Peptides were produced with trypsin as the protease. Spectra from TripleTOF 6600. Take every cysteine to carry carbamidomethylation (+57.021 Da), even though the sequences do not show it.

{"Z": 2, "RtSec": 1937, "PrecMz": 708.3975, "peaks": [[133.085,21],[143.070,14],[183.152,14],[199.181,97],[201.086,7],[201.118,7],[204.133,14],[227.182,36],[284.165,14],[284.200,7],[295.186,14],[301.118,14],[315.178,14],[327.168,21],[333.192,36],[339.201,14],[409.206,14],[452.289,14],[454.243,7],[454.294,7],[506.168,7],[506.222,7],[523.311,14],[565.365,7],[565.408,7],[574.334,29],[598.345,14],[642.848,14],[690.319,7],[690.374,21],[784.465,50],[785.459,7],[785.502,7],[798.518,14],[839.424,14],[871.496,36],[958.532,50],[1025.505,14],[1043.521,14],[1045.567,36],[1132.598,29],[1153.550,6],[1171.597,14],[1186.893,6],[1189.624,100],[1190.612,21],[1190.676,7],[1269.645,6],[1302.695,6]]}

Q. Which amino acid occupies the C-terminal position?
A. K, lysine.

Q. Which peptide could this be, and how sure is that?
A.
#1 LLGSSSSPIQIWK: 99%

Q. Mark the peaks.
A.
1189.624,y11
199.181,a2
784.465,y6
958.532,y8
871.496,y7
333.192,y2
1045.567,y9
1132.598,y10
574.334,y4
339.201,internal PIQ
452.289,internal PIQI
642.848,y12-H2O++
1171.597,y11-H2O
284.200,b3
1302.695,y12